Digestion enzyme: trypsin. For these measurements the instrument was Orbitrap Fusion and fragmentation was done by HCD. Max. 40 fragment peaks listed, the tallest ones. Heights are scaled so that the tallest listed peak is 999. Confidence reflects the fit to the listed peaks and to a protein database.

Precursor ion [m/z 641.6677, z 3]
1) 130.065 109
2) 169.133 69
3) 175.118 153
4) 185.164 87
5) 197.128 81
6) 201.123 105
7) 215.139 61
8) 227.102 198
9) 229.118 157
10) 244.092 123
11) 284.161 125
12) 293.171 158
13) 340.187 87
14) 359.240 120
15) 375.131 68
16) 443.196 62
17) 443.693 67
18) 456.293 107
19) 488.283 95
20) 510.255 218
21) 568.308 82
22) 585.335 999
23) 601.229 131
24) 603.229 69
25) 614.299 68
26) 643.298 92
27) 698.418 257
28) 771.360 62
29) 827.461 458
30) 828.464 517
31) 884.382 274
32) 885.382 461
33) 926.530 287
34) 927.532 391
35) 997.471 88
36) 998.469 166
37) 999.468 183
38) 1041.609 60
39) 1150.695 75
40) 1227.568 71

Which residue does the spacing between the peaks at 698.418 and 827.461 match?
The spacing of 129.043 matches glutamate (E), whose residue mass is 129.043.

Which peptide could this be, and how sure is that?
* PVSPEMQDIVELPEIAR (prob. 99%)

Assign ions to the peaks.
169.133,a2
175.118,y1
197.128,b2
201.123,internal DI-28
227.102,internal PE
229.118,internal DI
244.092,internal QD
284.161,b3
293.171,y5^2
340.187,internal ELP
359.240,y3
375.131,internal MQD
488.283,y4
510.255,b5
568.308,y5-17
585.335,y5
601.229,internal PEMQD
698.418,y6
827.461,y7
884.382,b8
926.530,y8
997.471,b9

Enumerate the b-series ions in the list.
b2, b3, b5, b8 and b9.

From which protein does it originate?
DM2 domain-containing protein (At2g14880, A0A5S9WY68), residues 70 to 86; it is shared, with other genes numbering 4.

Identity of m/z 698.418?
At m/z 698.418: y6, corresponding to the last 6 residues (LPEIAR), charge 1+.

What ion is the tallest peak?
m/z 585.335 is due to y5, that is, the last 5 residues (PEIAR), charge 1+.